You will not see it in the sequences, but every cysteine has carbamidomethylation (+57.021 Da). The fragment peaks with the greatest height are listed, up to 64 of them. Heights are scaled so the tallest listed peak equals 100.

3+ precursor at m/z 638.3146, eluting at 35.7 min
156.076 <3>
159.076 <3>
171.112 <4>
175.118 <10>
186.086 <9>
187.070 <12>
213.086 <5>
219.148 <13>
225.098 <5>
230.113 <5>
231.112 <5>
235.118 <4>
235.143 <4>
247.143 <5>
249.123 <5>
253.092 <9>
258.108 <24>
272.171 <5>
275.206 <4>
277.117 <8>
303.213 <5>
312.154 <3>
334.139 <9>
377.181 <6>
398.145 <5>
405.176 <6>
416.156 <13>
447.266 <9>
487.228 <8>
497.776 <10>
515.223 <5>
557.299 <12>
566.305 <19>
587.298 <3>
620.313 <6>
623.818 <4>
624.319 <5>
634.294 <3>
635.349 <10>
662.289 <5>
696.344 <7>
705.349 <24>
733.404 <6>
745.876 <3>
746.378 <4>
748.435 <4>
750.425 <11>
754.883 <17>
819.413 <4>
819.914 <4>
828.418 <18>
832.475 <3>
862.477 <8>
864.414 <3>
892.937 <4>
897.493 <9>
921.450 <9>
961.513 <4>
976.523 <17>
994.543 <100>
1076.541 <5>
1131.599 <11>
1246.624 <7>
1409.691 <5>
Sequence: AGEFVYDHPFLW[+3.9949]GSKR
Probability: 0.90
Next best: none found
Formula: C90H125N23O24; Precursor mass error: -2.5 ppm; Intensity explained: 78%; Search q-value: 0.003
Fragment assignments: 175.118 [y1], 303.213 [y2], 447.266 [y4], 750.425 [y6], 897.493 [y7], 994.543 [y8], 497.776 [y8^2], 1131.599 [y9], 566.305 [y9^2], 1246.624 [y10], 623.818 [y10^2], 1409.691 [y11], 705.349 [y11^2], 754.883 [y12^2], 828.418 [y13^2], 892.937 [y14^2], 921.450 [y15^2], 258.108 [b3], 405.176 [b4], 620.313 [y5-17], 557.299 [y9-18^2], 696.344 [y11-18^2], 745.876 [y12-18^2], 819.413 [y13-18^2], 230.113 [a3], 377.181 [a4], 159.076 [int GE-28], 187.070 [int GE], 219.148 [int FV-28], 225.098 [int DH-28], 235.118 [int HP], 247.143 [int FV], 249.123 [int EF-28], 253.092 [int DH], 277.117 [int EF], 334.139 [int GEF], 416.156 [int YDH], 515.223 [int VYDH], 624.319 [y10^2 M+1], 746.378 [y12-18^2 M+1], 819.914 [y13-18^2 M+1]

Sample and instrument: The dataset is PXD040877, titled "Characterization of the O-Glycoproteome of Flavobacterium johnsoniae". Species of origin: Flavobacterium johnsoniae UW101. Experimental condition: strain: UW101; extract: SDS-PAGE gel bands, trypsin digest. Digestion was done with trypsin. Acquisition instrument: Orbitrap Fusion Lumos.